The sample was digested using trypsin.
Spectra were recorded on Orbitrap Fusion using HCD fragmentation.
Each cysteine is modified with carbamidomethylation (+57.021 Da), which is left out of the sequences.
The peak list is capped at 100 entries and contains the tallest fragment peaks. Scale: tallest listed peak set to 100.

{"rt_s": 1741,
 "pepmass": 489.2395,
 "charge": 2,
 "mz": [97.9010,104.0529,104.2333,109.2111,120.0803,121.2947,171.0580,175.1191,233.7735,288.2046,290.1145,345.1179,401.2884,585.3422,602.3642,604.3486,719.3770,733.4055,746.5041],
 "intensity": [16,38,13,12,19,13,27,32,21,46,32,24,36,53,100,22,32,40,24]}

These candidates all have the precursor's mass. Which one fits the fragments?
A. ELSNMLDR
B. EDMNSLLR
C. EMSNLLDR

It is B, EDMNSLLR.

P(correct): 0.99
Fragment annotation: [(175.1191, "y1"), (288.2046, "y2"), (401.2884, "y3"), (602.3642, "y5"), (733.4055, "y6"), (585.3422, "y5-NH3"), (104.0529, "immonium M")]